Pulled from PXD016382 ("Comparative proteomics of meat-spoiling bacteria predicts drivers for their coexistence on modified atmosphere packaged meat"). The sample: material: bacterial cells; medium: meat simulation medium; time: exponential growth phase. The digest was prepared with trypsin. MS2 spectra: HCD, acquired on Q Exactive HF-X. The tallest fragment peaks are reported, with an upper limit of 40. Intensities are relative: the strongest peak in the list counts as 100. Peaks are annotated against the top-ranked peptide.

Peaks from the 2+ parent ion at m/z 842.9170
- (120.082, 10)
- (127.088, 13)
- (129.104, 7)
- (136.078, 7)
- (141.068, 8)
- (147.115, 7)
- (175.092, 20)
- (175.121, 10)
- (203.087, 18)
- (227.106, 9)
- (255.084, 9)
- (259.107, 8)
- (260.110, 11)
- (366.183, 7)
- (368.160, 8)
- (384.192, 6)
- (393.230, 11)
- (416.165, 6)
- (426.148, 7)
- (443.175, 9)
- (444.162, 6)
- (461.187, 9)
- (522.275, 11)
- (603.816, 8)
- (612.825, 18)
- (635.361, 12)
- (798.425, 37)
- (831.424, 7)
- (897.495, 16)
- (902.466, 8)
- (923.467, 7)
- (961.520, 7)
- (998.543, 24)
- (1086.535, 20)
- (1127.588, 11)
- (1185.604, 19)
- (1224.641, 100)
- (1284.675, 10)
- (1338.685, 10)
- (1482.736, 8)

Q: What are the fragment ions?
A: 175.121 = y1 | 393.230 = y3 | 522.275 = y4 | 635.361 = y5 | 798.425 = y6 | 897.495 = y7 | 998.543 = y8 | 1127.588 = y9 | 1224.641 = y10 | 612.825 = y10^2+ | 1338.685 = y11 | 1482.736 = y13 | 203.087 = b2 | 260.110 = b3 | 461.187 = b5 | 603.816 = y10-H2O^2+ | 443.175 = b5-H2O | 444.162 = b5-NH3 | 175.092 = a2 | 227.106 = int PE | 259.107 = int GSN | 120.082 = imm(F) | 136.078 = imm(Y)

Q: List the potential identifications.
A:
* AMGSNPETVYLEFAR: 0.99
Apparently also in the isolation window: GSVSAVVYQQLDYTR, 2+, precursor 843.44. Ions: 923.467 = y7 | 1086.535 = y8 | 1185.604 = y9 | 1284.675 = y10